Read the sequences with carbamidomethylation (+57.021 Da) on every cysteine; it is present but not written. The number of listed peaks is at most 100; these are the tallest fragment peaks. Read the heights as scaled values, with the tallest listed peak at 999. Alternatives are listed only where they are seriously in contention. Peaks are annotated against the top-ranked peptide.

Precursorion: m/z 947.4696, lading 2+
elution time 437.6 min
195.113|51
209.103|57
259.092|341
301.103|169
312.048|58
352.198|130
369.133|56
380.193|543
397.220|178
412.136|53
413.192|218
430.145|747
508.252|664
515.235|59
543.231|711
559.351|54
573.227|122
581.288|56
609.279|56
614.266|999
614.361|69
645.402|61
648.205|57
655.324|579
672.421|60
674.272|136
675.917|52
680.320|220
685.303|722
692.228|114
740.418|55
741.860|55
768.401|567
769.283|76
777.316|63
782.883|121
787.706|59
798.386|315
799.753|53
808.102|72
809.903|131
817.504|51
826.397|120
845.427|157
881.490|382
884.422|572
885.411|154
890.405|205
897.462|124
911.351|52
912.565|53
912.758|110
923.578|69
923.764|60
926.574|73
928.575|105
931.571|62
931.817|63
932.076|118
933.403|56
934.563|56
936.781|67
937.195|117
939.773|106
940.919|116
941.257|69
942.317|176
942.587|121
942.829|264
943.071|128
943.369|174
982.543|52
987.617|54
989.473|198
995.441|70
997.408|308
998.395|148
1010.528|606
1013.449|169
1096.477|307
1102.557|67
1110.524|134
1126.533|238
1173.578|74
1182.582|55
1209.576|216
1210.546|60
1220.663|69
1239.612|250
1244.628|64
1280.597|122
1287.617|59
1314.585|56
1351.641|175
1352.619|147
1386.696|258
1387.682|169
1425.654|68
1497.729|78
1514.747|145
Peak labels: 413.19 (y3) | 573.23 (y4) | 674.27 (y5) | 884.42 (y7) | 1013.45 (y8) | 1126.53 (y9) | 1239.61 (y10) | 1386.70 (y11) | 1514.75 (y12) | 826.40 (y13^2) | 380.19 (b3) | 508.25 (b4) | 655.32 (b5) | 768.40 (b6) | 881.49 (b7) | 1010.53 (b8) | 1220.66 (b10) | 809.90 (b13^2) | 845.43 (b14^2) | 995.44 (y8-H2O) | 1497.73 (y12-NH3) | 352.20 (a3) | 982.54 (a8) | 369.13 (internal CHA) | 609.28 (internal PITCH) | 680.32 (internal PITCHA)
Sequences that fit:
  [+42.0106]-SLHQFLLEPITCHAW - 99%
Precursor mass error: +0.2 ppm
Explained intensity: 38%
From protein: Actin-related protein 2/3 complex subunit 1A (ARPC1A, Q92747)
Location: 2-16
Taxon: Homo sapiens
Neutral mass: 1892.925 Da
Residues whose order the peaks leave open: S1-L2, P9-I10

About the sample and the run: Source species: Homo sapiens. How were the ions fragmented? By HCD.